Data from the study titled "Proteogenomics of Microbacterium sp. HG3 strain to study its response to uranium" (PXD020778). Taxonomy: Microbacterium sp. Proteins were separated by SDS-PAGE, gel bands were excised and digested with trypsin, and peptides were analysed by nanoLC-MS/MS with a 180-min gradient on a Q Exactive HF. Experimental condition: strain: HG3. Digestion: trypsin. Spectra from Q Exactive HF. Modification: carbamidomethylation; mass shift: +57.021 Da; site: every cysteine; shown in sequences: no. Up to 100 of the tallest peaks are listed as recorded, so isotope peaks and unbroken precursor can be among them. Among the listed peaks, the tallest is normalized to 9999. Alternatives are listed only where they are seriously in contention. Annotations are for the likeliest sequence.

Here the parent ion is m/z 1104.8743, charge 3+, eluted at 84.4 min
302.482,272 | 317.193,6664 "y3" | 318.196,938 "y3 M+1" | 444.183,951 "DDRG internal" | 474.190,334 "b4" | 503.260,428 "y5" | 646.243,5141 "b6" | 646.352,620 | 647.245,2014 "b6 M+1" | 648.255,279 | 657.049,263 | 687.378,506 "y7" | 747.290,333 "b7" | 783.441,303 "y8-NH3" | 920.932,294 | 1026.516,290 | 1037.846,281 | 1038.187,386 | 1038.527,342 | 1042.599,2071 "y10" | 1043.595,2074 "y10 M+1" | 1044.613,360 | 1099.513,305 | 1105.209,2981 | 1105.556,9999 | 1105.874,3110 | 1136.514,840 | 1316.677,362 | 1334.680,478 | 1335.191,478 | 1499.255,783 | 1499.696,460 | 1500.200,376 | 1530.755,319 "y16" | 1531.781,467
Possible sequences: {"SDDRGDTPSNGRGPVTGIGSASADELIAIADAAR": "60%"}